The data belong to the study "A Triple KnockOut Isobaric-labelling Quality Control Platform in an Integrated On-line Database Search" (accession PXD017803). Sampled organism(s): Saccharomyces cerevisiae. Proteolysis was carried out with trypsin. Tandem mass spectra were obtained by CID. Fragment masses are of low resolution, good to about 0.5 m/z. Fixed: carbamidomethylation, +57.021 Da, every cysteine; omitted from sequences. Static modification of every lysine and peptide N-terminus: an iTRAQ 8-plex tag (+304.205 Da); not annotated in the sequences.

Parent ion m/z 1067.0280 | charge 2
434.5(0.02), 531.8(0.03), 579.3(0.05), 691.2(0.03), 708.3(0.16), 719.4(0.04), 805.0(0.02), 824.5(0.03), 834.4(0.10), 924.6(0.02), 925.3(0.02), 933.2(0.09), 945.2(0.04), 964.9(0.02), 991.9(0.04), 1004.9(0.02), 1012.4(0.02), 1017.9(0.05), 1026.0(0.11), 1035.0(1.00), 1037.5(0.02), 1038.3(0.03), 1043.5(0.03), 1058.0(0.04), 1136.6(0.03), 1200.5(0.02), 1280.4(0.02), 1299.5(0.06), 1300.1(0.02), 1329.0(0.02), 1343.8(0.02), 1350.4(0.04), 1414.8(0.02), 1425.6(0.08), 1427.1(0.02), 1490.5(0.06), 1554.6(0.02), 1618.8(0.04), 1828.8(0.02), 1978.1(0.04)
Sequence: VEGEDVEM(ox)TDEGAK, probability 90%
Molecular formula: C74[13C]14H145N21[15N]2O35S
Calculated mass: 2132.0405 Da
Precursor mass error: +0.5 ppm
Share of listed intensity explained: 28%
Bond coverage: 6 of 13
From protein: Cell division control protein 48 (CDC48, P25694)
Position in protein: 727-740
Taxon: Saccharomyces cerevisiae
Measured neutral mass: 2132.041 Da
Order taken from the database: V1-E4, E7-M8, T9-D10, G12-K14
Marked peaks: 579.3 -> y(3) | 708.3 -> y(4) | 924.6 -> y(6) | 1200.5 -> y(8) | 1299.5 -> y(9) | 1414.8 -> y(10) | 719.4 -> b(4) | 834.4 -> b(5) | 933.2 -> b(6) | 1425.6 -> b(10) | 1554.6 -> b(11) | 1058.0 -> p-H2O^2